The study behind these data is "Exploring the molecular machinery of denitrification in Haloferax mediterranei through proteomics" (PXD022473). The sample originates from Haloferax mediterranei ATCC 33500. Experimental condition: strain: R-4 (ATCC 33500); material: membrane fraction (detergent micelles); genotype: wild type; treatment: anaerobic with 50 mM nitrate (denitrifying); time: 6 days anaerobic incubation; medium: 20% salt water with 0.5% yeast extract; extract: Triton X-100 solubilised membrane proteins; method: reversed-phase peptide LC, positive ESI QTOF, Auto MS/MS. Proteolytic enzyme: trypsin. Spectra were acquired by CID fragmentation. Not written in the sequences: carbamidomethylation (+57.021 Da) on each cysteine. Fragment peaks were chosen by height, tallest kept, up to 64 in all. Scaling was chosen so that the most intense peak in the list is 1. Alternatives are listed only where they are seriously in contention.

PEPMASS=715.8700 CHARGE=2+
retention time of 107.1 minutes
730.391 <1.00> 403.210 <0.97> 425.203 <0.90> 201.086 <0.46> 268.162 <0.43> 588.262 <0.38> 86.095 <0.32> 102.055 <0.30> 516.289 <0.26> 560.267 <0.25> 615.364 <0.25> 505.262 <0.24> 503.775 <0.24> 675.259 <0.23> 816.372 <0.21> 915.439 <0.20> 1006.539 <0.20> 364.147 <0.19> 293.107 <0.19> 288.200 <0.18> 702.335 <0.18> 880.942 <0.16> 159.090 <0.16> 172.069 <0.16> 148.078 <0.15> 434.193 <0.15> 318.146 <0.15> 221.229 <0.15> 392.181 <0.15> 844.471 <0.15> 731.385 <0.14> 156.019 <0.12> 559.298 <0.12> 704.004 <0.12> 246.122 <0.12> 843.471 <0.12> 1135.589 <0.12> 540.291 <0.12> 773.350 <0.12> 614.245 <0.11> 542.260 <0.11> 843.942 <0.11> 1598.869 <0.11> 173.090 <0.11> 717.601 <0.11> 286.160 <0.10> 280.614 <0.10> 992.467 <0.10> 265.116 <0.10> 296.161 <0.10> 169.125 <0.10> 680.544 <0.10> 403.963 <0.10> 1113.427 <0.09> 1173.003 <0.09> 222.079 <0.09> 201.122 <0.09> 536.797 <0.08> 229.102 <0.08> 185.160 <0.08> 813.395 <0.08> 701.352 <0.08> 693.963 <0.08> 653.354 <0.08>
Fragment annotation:
403.21	y3
516.29	y4
615.36	y5
730.39	y6
843.47	y7
1006.54	y8
503.78	y8(2+)
1135.59	y9
296.16	b3
425.20	b4
588.26	b5
701.35	b6
816.37	b7
915.44	b8
559.30	y9-18(2+)
268.16	a3
560.27	a5
173.09	int. AE-28
201.09	int. AE
229.10	int. PM
364.15	int. AEY
392.18	int. YLD
86.10	immonium L/I
102.06	immonium E
Best match: (-17.03)-QIAEYLDVIPMR
Confidence: 99%
Next best: none in contention
PTMs: cyclisation to pyroglutamate on the N-terminus; Molecular formula: C65H103N15O19S; Monoisotopic mass: 1429.7275 Da; Cleavages seen: 7 of 11; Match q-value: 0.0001; Source protein: NAD-dependent epimerase/dehydratase family protein (kefC, I3R641); Position in protein: 408-419; Residues whose order the peaks leave open: Q1-A3, P10-R12